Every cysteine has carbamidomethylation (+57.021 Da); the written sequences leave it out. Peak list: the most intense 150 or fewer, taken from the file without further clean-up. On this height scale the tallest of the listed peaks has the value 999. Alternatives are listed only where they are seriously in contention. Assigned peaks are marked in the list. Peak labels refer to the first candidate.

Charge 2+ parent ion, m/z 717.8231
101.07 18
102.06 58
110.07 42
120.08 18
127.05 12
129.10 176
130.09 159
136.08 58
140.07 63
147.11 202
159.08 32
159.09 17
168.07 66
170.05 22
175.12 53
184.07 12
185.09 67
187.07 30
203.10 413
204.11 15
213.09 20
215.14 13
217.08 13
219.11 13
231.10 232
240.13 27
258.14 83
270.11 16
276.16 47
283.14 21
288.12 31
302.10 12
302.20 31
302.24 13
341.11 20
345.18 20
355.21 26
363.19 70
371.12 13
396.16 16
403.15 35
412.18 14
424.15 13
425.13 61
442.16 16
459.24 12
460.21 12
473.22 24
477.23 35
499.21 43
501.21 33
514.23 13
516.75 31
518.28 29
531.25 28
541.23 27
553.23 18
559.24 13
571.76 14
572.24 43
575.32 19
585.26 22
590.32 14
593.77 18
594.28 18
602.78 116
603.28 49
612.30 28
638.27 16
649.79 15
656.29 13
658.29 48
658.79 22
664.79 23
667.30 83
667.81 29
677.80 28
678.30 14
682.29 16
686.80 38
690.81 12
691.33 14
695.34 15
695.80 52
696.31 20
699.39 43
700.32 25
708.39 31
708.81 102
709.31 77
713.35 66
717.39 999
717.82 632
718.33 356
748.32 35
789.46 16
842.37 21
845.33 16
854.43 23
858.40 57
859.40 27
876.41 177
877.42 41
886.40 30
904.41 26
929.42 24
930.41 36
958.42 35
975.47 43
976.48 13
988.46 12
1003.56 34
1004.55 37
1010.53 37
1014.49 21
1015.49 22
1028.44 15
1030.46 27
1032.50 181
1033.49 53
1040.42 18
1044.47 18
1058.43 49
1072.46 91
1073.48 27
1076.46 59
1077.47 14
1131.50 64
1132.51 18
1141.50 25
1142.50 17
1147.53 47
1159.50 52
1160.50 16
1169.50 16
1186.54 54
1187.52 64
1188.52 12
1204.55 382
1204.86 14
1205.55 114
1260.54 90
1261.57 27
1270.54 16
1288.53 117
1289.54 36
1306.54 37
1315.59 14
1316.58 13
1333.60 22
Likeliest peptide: no confident match
Measured neutral mass: 1433.632 Da

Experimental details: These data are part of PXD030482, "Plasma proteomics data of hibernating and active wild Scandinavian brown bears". The sample derives from Ursus arctos arctos. Experimental condition: material: blood plasma (EDTA); extract: 50K MWCO filter permeate. Proteins were cut into peptides with trypsin. The fragmentation method was HCD, and the measurements were made on Q Exactive HF.